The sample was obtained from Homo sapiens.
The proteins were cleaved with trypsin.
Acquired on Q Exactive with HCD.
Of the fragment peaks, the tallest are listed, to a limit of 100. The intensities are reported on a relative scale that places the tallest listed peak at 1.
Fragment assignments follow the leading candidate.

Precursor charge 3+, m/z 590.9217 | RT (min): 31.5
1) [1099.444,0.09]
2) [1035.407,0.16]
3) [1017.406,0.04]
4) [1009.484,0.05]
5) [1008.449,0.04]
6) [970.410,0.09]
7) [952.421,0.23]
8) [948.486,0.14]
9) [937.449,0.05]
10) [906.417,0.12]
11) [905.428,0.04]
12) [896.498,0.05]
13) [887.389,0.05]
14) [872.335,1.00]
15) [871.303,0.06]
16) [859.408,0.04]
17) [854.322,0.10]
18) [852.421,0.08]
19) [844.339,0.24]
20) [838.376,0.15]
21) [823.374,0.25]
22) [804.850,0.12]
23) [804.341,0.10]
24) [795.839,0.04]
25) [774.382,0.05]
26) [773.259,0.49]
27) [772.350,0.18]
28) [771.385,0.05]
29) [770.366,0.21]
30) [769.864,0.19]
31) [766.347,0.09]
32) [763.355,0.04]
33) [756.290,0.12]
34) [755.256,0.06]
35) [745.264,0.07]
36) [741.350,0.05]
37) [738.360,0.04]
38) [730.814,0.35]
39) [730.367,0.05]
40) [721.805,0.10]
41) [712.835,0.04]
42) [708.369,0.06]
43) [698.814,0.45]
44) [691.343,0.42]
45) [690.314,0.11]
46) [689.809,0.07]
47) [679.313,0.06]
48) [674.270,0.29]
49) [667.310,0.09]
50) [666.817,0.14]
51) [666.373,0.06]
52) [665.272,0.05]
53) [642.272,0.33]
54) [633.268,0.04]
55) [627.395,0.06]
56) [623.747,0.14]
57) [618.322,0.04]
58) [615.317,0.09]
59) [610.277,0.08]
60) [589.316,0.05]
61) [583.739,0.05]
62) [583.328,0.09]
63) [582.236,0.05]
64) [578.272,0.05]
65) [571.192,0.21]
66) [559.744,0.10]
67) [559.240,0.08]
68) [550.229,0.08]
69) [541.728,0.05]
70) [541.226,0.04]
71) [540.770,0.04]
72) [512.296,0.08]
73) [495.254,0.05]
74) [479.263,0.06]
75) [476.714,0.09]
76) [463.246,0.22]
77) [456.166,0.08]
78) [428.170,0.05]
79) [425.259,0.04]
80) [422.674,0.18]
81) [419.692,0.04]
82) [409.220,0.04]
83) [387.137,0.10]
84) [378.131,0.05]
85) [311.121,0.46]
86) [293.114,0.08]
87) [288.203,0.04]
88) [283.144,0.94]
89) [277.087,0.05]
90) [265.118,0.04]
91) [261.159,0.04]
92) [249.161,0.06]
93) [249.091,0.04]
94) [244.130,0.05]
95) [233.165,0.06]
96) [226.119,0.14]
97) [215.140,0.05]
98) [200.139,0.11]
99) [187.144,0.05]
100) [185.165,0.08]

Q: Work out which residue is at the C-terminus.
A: Lysine [K].

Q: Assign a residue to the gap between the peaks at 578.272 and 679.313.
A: The residue matching the gap of 101.041 is threonine (T), residue mass 101.048.

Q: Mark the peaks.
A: 463.25 = y3, 578.27 = y4, 679.31 = y5, 766.35 = y6, 823.37 = y7, 970.41 = y8, 1099.44 = y9, 550.23 = y9^2+, 623.75 = y10^2+, 674.27 = y11^2+, 730.81 = y12^2+, 804.34 = y13^2+, 906.42 = y8-CH4SO, 541.23 = y9-H2O^2+, 642.27 = y11-CH4SO^2+, 665.27 = y11-H2O^2+, 698.81 = y12-CH4SO^2+, 721.81 = y12-H2O^2+, 772.35 = y13-CH4SO^2+, 795.84 = y13-NH3^2+, 283.14 = a2, 378.13 = TM[Oxidation]E internal, 541.73 = y9-H2O^2+ 13C, 804.85 = y13^2+ 13C

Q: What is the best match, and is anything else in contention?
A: YFLTM[Oxidation]EM[Oxidation]GSTDC[Carbamidomethyl]RK (99%)

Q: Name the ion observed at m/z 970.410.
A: mz=970.410; ion=y8; description=the last 8 residues (MGSTDCRK), charge 1+

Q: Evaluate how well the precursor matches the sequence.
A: From the calculated m/z, 590.9214, an error of +0.6 ppm follows.